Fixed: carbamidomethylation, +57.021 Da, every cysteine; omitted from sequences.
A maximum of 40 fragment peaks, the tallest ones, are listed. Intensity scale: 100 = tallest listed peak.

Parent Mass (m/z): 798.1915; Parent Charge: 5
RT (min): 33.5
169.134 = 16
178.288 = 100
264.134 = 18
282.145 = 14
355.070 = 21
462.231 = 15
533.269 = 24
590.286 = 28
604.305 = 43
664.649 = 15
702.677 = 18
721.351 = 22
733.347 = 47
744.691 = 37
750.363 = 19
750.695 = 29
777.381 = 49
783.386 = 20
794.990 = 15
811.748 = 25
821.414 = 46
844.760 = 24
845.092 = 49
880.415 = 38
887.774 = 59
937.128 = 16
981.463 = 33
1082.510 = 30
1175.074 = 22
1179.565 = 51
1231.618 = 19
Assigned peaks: y4 at 462.231, y5 at 533.269, y11²⁺ at 590.286, y6 at 604.305, b19³⁺ at 664.649, b21³⁺ at 721.351, y7 at 733.347, b22³⁺ at 750.363, b22³⁺ isotope at 750.695, b23³⁺ at 783.386, b25³⁺ at 844.760, b25³⁺ isotope at 845.092, y8 at 880.415, b26³⁺ at 887.774, y9 at 981.463, y10 at 1082.510, y11 at 1179.565
Best match: IALASHDDATHAHVAESHQLGSVIAEFPTTFEAAEASR (prob. 0.90)
Mods: none; Chemical formula: C173H264N50O59; Theoretical neutral mass: 3985.9195 Da; Precursor mass error: +0.4 ppm; From protein: Alpha-D-ribose 1-methylphosphonate 5-triphosphate diphosphatase (phnM, P16689); Precursor neutral mass: 3985.921 Da; Residues the ladder does not order: I1-Q19, L20-G21, I24-A25, E35-R38

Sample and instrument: Sample organism: Escherichia coli. Experimental condition: run type: fraction series; strain: K12; material: affinity pull-down eluate from cell lysate; genotype: SPA-tagged yacL; treatment: anti-FLAG pull-down, bait YacL; extract: sulfo-SDA crosslinked tryptic peptides, peptide size exclusion fraction; fraction: SEC fraction 05. Digestion of the proteins employed trypsin. Instrument: Orbitrap Fusion Lumos.